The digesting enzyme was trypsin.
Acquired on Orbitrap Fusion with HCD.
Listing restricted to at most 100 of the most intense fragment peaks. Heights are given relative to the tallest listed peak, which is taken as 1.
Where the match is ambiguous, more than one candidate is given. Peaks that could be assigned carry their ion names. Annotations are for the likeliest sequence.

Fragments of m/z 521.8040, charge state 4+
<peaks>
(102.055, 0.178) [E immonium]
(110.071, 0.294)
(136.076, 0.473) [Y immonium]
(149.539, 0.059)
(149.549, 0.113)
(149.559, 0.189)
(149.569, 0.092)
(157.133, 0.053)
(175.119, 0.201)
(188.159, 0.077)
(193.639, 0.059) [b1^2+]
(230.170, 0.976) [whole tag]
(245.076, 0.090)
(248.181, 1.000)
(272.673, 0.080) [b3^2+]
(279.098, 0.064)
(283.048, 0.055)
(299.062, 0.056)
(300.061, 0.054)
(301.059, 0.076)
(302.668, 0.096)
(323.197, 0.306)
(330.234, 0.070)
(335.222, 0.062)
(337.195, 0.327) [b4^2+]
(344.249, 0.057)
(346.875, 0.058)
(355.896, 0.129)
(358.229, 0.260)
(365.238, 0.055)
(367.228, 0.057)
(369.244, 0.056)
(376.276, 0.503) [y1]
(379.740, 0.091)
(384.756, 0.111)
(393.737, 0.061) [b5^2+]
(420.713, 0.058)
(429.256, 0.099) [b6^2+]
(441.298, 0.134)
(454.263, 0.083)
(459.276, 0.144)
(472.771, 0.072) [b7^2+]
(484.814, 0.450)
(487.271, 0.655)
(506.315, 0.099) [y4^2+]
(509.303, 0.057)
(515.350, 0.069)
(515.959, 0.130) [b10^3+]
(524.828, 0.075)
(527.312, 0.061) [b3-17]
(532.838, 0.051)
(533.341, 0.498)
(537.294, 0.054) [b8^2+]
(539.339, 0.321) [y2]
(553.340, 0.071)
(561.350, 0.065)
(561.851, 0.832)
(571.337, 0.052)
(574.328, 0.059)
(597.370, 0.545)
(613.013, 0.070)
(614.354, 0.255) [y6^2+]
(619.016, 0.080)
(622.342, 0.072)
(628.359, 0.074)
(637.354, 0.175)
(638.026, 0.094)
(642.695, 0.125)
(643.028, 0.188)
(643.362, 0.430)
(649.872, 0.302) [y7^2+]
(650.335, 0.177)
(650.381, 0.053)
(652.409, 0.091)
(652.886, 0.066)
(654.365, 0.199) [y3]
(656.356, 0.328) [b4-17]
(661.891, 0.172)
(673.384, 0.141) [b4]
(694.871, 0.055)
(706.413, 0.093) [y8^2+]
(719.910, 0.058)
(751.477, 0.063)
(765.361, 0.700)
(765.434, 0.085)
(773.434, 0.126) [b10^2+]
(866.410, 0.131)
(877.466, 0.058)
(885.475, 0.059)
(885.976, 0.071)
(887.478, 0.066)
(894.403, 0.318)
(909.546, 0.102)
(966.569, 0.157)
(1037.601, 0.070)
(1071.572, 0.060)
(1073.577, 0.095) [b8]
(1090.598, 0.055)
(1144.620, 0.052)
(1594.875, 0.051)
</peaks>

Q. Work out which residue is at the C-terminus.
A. Residue: lysine (K).

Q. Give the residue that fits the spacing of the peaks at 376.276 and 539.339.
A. A gap of 163.063 fits tyrosine (Y), residue mass 163.063.

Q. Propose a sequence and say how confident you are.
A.
#1 [TMT6plex]-RASEIASEK[TMT6plex]DYK[TMT6plex]	99%

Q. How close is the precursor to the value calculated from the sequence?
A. A theoretical m/z of 521.8043 puts the error at -0.6 ppm.